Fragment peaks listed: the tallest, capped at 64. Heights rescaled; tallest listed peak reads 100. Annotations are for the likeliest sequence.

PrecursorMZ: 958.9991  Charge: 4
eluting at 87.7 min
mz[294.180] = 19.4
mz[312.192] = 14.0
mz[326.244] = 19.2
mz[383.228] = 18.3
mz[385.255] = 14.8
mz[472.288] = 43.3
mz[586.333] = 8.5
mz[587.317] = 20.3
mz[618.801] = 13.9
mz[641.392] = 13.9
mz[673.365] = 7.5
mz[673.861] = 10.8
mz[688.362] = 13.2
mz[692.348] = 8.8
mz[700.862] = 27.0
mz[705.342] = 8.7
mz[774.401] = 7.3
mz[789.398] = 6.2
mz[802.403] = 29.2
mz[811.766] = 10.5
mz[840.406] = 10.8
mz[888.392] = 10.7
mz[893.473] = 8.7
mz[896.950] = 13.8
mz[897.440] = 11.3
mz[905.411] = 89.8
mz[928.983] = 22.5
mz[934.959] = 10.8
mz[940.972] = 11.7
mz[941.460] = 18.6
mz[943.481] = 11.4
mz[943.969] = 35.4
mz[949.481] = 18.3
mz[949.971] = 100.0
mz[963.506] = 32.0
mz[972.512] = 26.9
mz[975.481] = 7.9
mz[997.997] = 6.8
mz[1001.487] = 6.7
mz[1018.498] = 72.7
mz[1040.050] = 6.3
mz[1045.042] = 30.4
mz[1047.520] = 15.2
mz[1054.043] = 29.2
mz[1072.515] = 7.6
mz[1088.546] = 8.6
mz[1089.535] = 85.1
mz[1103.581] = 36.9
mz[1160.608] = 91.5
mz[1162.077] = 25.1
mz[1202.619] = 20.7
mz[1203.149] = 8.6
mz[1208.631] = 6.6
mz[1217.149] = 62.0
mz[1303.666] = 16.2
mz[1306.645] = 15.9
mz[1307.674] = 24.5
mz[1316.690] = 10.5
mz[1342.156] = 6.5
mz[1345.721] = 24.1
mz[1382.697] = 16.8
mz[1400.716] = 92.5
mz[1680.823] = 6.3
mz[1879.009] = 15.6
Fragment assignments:
y3 385.255
y4 472.288
y5 587.317
y6 688.362
y7 802.403
y8 905.411
y9 1018.498
y10 1089.535
y11 1202.619
y12 1303.666
y13 1400.716
y13++ 700.862
b3 326.244
b6 641.392
b12 1345.721
b12++ 673.365
b16++ 893.473
b18++ 972.512
b19++ 1054.043
b20++ 1103.581
b21++ 1160.608
b22++ 1217.149
b22+++ 811.766
y8-NH3 888.392
y10-NH3 1072.515
y13-H2O 1382.697
y13-NH3++ 692.348
b18-H2O++ 963.506
b19-H2O++ 1045.042
b22-NH3++ 1208.631
b24-NH3++ 1307.674
internal PLT-H2O 294.180
internal PLT 312.192
internal PTIA 383.228
internal PRADHQ 705.342
b12++ 13C 673.861
Likeliest peptide: LLVVTDPRADHQPLTEASYVNLPTIALCNTDSPLR, probability 0.99
Modifications: none
Formula: C168H274N46O54S
Monoisotopic mass: 3831.9829 Da
Bonds covered: 19 of 34
Measured neutral mass: 3831.967 Da
Order not shown by the fragments: L1-V3, V4-D6, P7-Q12, P13-E16, A17-S18, P33-R35

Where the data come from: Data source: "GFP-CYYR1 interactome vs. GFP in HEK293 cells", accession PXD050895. Sample species: Homo sapiens. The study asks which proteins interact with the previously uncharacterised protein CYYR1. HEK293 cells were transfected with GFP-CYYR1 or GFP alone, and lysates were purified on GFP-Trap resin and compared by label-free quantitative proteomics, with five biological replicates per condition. The proteins were cleaved with trypsin. Spectra were acquired by HCD fragmentation; the instrument was Q Exactive HF-X.